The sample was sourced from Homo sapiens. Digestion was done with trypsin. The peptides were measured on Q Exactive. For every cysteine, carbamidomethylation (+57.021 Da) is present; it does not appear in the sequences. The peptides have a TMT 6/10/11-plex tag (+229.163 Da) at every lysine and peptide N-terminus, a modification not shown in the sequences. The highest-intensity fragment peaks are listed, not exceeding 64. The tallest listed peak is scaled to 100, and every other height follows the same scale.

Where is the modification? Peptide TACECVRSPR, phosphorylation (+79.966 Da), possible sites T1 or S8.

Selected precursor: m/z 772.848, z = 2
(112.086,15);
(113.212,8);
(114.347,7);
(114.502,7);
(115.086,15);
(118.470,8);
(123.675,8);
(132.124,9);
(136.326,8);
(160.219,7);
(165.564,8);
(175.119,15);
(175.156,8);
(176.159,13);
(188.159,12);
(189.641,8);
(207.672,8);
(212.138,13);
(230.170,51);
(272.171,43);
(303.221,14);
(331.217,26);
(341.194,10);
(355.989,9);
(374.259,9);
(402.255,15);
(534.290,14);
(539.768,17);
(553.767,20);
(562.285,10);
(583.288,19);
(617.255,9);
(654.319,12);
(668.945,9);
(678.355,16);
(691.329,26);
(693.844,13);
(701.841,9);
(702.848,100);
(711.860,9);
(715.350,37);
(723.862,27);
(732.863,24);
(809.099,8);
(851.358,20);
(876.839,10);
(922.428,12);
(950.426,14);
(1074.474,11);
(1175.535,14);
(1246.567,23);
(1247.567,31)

b1+ at 331.217, b7++ at 553.767 and b4+ at 691.329 can be matched with the modification on S8, but not with it on T1. TACECVRS(+79.97)PR, modified at S8.

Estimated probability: 99%
Annotation: {"imm R-NH3": 112.086, "y1+": 175.119, "intact tag": 230.170, "y2+": 272.171, "a1+": 303.221, "b1+": 331.217, "y3-H3PO4+": 341.194, "a2+": 374.259, "b2+": 402.255, "a3+": 534.290, "b7++": 553.767, "b3+": 562.285, "b4+": 691.329, "p-H3PO4++": 723.862, "b5+": 851.358, "a6+": 922.428, "b6+": 950.426}